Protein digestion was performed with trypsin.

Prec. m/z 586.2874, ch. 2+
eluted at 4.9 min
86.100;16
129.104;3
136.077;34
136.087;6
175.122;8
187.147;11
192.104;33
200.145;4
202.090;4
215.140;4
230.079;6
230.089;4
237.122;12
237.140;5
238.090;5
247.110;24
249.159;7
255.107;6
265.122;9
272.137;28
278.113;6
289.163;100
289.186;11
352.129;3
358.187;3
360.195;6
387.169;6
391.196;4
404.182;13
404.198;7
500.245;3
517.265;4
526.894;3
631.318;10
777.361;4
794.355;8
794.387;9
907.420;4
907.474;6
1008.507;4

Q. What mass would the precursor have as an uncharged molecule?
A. Result 1170.560 Da; calc: (m/z − 1.00728) × 2.

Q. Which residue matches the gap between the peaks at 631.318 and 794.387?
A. The separation is 163.069, consistent with tyrosine (Y) at residue mass 163.063.

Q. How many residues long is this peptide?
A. Number of residues: 9.

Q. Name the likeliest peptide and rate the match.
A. YTIYNIN(deam)NR
How sure: high
Also possible: n/a

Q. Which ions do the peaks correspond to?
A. 289.163 y2, 136.077 imm(Y), 272.137 y2-NH3, 247.110 b2-H2O, 404.182 y3, 237.122 a2, 187.147 internal TI-CO, 631.318 y5, 794.387 y6, 265.122 b2, 175.122 y1, 230.079 internal N(deam)N, 278.113 internal YN, 387.169 y3-NH3, 907.474 y7, 360.195 b3-H2O, 391.196 internal IYN, 215.140 internal TI, 1008.507 y8, 777.361 y6-NH3, 517.265 y4, 500.245 y4-NH3

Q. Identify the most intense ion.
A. m/z 289.163 is identified as y2, representing the last 2 residues (NR), charge 1+.